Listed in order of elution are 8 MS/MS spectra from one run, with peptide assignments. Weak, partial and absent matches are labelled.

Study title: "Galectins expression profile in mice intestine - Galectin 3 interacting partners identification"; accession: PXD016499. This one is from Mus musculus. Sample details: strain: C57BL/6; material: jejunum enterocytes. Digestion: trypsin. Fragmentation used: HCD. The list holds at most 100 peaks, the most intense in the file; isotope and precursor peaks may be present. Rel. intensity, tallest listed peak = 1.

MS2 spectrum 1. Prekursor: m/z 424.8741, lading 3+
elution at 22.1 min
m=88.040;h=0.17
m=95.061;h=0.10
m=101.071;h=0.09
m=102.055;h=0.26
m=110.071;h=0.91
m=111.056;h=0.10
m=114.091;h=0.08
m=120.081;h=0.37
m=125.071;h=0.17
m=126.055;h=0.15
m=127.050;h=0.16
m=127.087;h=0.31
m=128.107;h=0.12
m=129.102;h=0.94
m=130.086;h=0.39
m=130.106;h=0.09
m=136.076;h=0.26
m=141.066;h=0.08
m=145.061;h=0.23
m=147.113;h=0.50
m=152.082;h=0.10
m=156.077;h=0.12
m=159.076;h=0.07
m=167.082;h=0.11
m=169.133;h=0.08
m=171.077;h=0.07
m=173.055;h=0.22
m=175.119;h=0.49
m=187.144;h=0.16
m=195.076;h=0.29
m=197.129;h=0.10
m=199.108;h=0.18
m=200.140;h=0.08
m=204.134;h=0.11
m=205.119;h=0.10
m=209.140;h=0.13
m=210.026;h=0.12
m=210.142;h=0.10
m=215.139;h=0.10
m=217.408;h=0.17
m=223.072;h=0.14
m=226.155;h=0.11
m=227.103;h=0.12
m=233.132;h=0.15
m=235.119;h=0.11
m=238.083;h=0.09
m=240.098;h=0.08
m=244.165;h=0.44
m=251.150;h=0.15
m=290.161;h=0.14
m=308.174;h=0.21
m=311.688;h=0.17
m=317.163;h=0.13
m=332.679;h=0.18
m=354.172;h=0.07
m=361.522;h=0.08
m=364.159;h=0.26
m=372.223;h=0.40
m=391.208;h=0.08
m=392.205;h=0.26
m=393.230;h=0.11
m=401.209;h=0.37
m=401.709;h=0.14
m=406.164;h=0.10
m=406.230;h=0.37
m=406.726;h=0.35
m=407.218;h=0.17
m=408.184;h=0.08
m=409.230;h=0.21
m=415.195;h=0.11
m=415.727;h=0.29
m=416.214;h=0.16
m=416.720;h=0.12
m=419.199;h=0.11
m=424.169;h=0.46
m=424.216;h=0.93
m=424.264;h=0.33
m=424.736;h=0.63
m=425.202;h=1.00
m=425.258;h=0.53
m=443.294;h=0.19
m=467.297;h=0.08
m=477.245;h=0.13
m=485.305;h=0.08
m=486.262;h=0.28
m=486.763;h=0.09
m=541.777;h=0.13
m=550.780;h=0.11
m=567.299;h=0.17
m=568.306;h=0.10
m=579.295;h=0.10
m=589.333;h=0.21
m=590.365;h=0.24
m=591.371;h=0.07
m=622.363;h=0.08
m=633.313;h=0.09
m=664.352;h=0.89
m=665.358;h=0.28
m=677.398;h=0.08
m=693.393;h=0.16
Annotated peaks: 175.119 y1 +R, 409.230 y3 +PH, 205.119 y3²⁺, 567.299 y5 +SA, 664.352 y6 +P, 332.679 y6²⁺, 401.209 y7²⁺ +H, 486.262 y9²⁺ +GI, 550.780 y10²⁺ +E, 579.295 y11²⁺ +G, 173.055 b2 +DG, 392.205 y3-NH3, 541.777 y10-H2O²⁺, 88.040 a1, 145.061 a2, 419.199 parent-NH3³⁺, 102.055 E immonium, 110.071 H immonium, 401.709 y7²⁺+i, 486.763 y9²⁺+i, 568.306 y5+i, 665.358 y6+i
Match: DGEGIHPSAPHR, 0.99
Precursor mass error: -0.2 ppm; Backbone bonds with an ion: 8 of 11; Residues whose order the peaks leave open: G4-I5, S8-A9, P10-H11

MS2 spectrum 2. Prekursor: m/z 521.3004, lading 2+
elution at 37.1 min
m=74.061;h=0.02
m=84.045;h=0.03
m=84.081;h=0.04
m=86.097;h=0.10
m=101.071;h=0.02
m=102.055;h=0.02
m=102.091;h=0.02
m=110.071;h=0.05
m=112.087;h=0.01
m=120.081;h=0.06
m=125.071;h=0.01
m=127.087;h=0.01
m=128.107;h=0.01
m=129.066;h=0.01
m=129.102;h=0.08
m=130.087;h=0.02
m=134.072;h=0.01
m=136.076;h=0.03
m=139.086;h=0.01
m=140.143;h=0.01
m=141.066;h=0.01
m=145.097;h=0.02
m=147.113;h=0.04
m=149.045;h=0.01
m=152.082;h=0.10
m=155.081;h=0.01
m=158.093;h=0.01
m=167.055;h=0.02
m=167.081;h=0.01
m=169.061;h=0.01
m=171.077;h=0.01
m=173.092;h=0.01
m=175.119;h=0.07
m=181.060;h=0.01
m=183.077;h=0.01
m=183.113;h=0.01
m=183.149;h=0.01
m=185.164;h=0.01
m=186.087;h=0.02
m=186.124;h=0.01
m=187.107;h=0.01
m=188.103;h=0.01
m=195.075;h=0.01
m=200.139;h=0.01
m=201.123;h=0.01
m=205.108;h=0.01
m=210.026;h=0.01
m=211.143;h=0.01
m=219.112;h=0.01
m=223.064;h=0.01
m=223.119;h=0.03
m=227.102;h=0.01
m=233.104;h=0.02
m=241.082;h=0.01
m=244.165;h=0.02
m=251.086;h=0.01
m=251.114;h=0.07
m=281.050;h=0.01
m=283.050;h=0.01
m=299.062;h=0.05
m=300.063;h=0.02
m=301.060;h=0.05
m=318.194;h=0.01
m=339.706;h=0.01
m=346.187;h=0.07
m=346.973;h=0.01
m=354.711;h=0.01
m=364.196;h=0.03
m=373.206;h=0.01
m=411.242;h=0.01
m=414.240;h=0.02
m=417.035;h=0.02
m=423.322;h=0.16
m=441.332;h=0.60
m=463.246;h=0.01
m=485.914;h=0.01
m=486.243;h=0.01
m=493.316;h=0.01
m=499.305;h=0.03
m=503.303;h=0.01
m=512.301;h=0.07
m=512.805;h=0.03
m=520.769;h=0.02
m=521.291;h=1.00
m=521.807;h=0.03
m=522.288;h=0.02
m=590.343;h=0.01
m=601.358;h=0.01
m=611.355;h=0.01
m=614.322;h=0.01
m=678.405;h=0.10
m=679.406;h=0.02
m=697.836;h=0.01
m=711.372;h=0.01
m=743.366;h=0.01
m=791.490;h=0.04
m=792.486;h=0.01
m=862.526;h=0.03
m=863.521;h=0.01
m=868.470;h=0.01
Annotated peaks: 175.119 y1 +R, 678.405 y6, 339.706 y6²⁺, 791.490 y7 +L, 862.526 y8 +A, 251.114 b2 +[+42.0106]-HA, 364.196 b3 +L, 158.093 y1-NH3, 233.104 b2-H2O, 346.187 b3-H2O, 152.082 a1, 223.119 a2, 512.301 parent-H2O²⁺, 86.097 L/I immonium, 110.071 H immonium, 112.087 R-NH3 immonium, 512.805 parent-H2O²⁺+i, 679.406 y6+i
Match: [+42.0106]-HALPLVGHR, 0.80

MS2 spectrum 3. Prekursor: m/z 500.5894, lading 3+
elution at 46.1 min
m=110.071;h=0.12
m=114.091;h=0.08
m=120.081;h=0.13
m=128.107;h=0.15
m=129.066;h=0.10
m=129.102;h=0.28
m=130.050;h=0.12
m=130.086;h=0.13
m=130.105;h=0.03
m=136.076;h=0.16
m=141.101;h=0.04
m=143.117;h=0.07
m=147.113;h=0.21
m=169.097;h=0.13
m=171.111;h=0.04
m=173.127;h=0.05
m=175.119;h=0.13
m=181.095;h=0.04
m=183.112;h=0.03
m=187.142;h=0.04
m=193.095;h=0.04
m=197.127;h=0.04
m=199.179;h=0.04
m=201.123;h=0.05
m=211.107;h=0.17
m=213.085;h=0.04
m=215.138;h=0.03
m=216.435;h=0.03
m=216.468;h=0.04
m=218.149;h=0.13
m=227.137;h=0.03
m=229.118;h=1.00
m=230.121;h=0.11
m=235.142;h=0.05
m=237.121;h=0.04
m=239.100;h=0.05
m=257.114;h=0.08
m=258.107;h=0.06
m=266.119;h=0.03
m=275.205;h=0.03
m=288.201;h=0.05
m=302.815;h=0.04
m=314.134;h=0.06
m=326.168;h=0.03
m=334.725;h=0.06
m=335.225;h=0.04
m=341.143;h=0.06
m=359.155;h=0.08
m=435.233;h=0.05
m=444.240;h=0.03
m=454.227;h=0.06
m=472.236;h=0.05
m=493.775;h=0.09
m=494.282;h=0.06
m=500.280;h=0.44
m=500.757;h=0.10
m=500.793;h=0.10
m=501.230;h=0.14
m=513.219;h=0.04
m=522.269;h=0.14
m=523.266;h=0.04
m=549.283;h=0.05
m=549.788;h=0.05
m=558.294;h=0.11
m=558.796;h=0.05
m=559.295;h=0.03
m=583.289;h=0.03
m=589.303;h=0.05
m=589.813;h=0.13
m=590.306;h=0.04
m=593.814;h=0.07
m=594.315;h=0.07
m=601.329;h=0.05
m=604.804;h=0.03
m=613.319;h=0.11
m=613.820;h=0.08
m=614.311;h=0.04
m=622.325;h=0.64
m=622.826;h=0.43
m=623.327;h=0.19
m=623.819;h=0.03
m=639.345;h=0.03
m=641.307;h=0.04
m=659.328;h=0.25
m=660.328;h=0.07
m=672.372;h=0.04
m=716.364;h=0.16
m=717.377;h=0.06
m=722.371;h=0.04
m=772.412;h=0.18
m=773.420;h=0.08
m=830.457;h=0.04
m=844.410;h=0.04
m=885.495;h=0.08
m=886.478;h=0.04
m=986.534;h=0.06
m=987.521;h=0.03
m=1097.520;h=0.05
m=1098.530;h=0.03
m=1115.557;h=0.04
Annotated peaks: 147.113 y1 +K, 275.205 y2 +K, 435.233 y3 +C[+57.0215], 522.269 y4 +S, 659.328 y5 +H, 772.412 y6 +L, 885.495 y7 +L, 986.534 y8 +T, 493.775 y8²⁺, 558.294 y9²⁺ +E, 593.814 y10²⁺ +A, 622.325 y11²⁺ +G, 257.114 b2 +[+42.0106]-DV, 314.134 b3 +G, 129.102 y1-H2O, 130.086 y1-NH3, 613.319 y11-H2O²⁺, 239.100 b2-H2O, 130.050 a1, 229.118 a2, 129.066 internal-GA, 187.142 internal-TL-CO, 197.127 internal-TL-H2O, 215.138 internal-TL, 258.107 internal-GAE, 359.155 internal-GAET, 513.219 internal-HSC[+57.0215]K, 110.071 H immonium, 130.105 y1-H2O+i, 230.121 a2+i, 494.282 y8²⁺+i, 558.796 y9²⁺+i, 559.295 y9²⁺+2i, 594.315 y10²⁺+i, 613.820 y11-H2O²⁺+i, 622.826 y11²⁺+i, 623.327 y11²⁺+2i, 660.328 y5+i, 773.420 y6+i
Match: [+42.0106]-DVGAETLLHSC[+57.0215]KK, 0.80

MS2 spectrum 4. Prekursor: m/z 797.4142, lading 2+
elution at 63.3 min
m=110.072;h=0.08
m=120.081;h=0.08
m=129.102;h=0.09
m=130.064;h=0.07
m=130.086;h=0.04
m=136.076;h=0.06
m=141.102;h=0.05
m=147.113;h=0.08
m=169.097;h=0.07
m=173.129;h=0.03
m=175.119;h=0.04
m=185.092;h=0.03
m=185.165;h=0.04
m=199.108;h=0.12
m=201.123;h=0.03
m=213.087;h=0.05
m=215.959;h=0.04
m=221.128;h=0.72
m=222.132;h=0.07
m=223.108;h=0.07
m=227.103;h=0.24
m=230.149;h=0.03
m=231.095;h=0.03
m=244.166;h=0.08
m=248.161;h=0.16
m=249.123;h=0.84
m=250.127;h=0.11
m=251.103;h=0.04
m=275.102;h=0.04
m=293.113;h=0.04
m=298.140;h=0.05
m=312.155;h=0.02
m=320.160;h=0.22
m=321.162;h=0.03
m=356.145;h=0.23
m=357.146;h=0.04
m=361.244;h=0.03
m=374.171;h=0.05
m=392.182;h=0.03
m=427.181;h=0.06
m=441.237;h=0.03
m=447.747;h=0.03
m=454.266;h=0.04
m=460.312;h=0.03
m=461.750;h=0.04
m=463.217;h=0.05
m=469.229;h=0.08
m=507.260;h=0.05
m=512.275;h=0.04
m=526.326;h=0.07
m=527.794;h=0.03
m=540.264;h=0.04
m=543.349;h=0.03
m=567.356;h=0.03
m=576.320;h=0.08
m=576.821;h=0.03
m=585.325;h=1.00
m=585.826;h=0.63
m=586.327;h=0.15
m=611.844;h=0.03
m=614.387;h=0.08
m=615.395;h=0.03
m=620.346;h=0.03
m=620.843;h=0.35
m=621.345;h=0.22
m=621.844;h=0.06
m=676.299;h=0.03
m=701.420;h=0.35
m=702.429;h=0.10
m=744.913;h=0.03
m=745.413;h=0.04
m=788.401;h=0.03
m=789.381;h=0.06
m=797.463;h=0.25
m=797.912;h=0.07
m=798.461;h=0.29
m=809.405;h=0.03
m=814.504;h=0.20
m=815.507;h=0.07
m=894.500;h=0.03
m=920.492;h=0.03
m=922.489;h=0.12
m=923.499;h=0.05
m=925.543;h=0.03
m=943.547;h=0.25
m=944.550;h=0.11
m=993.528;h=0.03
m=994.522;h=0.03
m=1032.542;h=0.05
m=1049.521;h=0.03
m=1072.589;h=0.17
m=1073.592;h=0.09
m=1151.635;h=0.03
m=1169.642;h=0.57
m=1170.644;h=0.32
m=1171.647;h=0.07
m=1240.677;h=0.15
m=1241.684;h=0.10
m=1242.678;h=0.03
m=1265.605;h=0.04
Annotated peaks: 147.113 y1 +K, 244.166 y2 +P, 745.413 y7, 1032.542 y9 +TW, 293.113 b2 +[+42.0106]-YS, 392.182 b3 +V, 463.217 b4 +A, 129.102 y1-H2O, 130.086 y1-NH3, 275.102 b2-H2O, 374.171 b3-H2O, 788.401 parent-H2O²⁺, 110.072 H immonium, 136.076 Y immonium
Match: [+42.0106]-YSVAVTWGGHHIPK, 0.40

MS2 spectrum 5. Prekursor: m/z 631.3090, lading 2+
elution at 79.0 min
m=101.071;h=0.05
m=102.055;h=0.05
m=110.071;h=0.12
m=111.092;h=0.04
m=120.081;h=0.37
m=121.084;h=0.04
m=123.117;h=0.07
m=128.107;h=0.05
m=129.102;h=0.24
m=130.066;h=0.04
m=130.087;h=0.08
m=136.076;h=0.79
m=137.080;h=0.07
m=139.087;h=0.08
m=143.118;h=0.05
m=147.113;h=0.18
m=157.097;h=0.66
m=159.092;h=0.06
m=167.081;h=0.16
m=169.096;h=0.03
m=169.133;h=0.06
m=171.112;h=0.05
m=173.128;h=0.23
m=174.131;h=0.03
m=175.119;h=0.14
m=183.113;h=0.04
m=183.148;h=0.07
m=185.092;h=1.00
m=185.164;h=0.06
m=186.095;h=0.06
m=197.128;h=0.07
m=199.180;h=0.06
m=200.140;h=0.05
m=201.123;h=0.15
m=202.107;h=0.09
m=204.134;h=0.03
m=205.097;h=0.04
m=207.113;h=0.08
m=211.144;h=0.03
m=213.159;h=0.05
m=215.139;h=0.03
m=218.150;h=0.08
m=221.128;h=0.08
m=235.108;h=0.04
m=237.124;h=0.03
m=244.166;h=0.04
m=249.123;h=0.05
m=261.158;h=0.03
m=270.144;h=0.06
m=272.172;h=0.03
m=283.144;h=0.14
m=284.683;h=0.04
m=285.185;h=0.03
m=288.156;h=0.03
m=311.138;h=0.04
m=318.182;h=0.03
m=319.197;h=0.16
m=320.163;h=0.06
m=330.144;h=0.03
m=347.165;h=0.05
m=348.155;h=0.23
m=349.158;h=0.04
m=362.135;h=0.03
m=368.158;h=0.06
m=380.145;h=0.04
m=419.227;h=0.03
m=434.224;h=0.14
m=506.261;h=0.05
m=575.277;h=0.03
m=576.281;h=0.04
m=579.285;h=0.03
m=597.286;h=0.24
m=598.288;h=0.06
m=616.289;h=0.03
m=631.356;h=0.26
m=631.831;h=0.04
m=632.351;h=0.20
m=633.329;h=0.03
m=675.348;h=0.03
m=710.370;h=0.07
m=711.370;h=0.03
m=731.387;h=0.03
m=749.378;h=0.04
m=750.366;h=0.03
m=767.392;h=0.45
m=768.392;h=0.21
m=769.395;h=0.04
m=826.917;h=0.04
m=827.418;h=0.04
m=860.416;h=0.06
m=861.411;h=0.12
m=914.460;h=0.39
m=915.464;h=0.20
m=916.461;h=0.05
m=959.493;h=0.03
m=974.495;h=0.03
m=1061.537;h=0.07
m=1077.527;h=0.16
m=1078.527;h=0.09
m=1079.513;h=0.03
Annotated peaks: 147.113 y1 +K, 218.150 y2 +A, 319.197 y3 +T, 434.224 y4 +D, 597.286 y5 +Y, 710.370 y6 +I, 767.392 y7 +G, 914.460 y8 +F, 1077.527 y9 +Y, 185.092 b2 +[+42.0106]-AA, 348.155 b3 +Y, 129.102 y1-H2O, 130.087 y1-NH3, 200.140 y2-H2O, 201.123 y2-NH3, 749.378 y7-H2O, 750.366 y7-NH3, 167.081 b2-H2O, 330.144 b3-H2O, 157.097 a2, 320.163 a3, 143.118 internal-GI-CO, 171.112 internal-GI, 205.097 internal-FG, 207.113 internal-AY-CO, 235.108 internal-AY, 283.144 internal-YF-CO, 311.138 internal-YF, 318.182 internal-FGI, 362.135 internal-YDT-H2O, 368.158 internal-YFG, 380.145 internal-YDT, 120.081 F immonium, 136.076 Y immonium, 121.084 F immonium+i, 137.080 Y immonium+i, 186.095 b2+i, 349.158 b3+i, 598.288 y5+i, 711.370 y6+i, 768.392 y7+i, 769.395 y7+2i, 915.464 y8+i, 916.461 y8+2i, 1078.527 y9+i
Match: [+42.0106]-AAYFGIYDTAK, 0.85
Precursor mass error: +0.6 ppm; Backbone bonds with an ion: 9 of 10; Residues whose order the peaks leave open: A1-A2

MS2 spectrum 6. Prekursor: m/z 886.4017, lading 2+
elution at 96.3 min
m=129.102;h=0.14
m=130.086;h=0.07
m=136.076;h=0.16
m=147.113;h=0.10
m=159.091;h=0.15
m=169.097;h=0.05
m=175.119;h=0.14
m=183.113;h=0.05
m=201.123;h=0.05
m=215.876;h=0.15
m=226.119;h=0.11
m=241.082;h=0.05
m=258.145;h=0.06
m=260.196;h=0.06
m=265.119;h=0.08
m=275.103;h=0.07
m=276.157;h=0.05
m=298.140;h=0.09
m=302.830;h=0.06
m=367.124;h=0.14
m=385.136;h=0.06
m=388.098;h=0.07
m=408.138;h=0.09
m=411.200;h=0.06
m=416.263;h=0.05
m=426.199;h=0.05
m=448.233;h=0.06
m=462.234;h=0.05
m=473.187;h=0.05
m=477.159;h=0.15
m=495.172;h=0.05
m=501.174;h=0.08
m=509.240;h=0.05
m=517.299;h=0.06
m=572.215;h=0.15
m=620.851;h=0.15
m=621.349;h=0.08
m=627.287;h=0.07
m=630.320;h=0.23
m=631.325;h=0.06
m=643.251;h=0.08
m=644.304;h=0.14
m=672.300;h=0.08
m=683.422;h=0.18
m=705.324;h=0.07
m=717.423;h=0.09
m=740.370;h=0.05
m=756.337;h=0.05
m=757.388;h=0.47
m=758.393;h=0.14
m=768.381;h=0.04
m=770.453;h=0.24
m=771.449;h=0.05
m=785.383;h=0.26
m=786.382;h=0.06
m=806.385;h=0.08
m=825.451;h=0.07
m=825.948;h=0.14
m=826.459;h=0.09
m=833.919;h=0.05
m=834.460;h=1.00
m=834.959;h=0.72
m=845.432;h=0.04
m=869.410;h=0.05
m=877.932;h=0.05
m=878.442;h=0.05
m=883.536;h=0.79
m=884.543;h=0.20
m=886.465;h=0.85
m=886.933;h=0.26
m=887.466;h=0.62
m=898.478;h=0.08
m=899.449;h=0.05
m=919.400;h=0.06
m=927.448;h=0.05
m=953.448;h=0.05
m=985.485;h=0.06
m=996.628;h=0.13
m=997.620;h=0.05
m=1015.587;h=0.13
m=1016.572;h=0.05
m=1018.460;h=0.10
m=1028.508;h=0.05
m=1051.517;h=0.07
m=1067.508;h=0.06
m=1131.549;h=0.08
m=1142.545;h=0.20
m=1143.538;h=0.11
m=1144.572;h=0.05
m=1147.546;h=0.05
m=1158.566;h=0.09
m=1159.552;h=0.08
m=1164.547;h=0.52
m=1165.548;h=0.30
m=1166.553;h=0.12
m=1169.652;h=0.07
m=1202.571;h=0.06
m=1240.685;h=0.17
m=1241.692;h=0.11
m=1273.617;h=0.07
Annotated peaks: 175.119 y1 +R, 448.233 y3 +C[+57.0215]L, 705.324 y6 +AAD, 806.385 y7 +T, 953.448 y8 +F, 1067.508 y9 +N, 1164.547 y10 +P, 408.138 b3 +[+42.0106]-SYD, 495.172 b4 +S, 630.320 y11-H2O²⁺, 275.103 b2-H2O, 477.159 b4-H2O, 265.119 a2, 136.076 Y immonium, 1165.548 y10+i, 1166.553 y10+2i
Match: [+42.0106]-SYDSLPNFTAADC[+57.0215]LR, 0.85
Precursor mass error: +0.3 ppm; Backbone bonds with an ion: 9 of 14; Residues whose order the peaks leave open: S1-D3, A10-D12, C13-L14

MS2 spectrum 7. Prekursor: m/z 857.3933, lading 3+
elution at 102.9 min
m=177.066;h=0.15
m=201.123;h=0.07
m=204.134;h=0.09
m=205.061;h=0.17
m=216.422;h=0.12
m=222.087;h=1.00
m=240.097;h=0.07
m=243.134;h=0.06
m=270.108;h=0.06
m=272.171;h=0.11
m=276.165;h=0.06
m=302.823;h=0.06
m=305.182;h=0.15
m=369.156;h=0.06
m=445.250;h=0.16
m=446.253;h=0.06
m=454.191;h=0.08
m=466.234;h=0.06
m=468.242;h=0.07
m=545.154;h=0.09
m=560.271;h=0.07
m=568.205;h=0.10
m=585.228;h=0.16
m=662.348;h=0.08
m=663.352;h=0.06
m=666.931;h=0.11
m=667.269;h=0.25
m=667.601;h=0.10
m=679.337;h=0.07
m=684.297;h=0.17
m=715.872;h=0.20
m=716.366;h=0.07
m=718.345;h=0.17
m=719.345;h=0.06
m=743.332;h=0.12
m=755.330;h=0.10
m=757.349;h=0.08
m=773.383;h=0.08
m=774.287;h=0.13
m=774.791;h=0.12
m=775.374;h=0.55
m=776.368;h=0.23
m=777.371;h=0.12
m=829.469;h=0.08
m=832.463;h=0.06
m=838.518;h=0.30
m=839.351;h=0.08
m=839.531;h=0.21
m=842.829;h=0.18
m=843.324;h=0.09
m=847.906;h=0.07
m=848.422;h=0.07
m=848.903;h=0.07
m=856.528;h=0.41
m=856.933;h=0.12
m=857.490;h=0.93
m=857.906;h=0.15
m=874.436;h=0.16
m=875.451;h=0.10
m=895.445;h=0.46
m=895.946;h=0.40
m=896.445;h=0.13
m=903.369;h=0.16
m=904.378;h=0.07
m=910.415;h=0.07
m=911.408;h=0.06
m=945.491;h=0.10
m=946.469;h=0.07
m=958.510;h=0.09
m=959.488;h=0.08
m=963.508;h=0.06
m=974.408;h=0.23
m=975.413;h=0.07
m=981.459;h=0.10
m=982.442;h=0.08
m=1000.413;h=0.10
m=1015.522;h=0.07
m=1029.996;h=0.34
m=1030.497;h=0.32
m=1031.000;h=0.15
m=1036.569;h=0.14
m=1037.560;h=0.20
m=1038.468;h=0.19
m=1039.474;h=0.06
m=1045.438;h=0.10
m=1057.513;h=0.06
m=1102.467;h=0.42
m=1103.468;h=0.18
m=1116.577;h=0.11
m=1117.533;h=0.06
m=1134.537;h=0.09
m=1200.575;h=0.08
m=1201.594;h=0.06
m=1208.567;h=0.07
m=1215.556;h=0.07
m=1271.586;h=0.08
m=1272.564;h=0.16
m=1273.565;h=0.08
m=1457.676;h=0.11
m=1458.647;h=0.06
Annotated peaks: -
Match: none found

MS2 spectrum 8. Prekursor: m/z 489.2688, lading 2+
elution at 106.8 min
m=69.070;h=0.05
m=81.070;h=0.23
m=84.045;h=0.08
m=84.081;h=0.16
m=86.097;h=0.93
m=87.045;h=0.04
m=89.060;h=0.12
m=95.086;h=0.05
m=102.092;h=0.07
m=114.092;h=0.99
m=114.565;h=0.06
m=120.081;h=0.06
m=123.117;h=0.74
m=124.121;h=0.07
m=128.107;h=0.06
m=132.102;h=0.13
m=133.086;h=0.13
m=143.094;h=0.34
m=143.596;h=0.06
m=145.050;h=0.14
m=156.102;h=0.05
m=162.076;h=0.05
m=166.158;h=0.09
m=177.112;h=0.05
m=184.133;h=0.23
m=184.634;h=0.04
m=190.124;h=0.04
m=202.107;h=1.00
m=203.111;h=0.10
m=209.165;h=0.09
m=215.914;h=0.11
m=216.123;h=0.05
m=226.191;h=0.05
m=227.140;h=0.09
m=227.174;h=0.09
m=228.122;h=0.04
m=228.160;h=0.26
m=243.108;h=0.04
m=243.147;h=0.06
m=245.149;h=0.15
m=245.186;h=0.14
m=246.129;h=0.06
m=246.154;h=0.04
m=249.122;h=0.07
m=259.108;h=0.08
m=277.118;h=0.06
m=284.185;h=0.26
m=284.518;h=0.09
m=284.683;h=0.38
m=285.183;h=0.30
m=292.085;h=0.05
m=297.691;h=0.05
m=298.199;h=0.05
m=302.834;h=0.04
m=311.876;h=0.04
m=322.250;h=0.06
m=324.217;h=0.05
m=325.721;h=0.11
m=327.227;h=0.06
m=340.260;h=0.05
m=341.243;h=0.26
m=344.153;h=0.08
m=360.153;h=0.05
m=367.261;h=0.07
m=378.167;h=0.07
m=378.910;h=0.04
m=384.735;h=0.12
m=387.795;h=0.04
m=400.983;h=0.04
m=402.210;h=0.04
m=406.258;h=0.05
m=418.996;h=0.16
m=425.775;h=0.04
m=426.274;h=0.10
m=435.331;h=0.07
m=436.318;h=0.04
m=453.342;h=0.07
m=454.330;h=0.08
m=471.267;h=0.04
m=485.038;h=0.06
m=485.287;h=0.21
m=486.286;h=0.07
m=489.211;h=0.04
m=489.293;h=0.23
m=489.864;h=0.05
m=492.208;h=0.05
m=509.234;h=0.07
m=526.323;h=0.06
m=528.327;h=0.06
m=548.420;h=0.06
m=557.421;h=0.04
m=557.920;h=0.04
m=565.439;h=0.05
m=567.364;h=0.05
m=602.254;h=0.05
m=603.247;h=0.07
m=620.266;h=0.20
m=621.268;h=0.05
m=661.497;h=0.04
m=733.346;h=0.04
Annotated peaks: 132.102 y1 +L, 245.186 y2 +I, 277.118 b2 +[+42.0106]-SF, 378.167 b3 +T, 492.208 b4 +N, 620.266 b5 +Q, 733.346 b6 +I, 114.092 y1-H2O, 227.174 y2-H2O, 340.260 y3-H2O, 259.108 b2-H2O, 360.153 b3-H2O, 602.254 b5-H2O, 249.122 a2, 84.045 Q-NH3 immonium, 86.097 L/I immonium, 120.081 F immonium, 621.268 b5+i
Match: [+42.0106]-SFTNQIIL, 0.75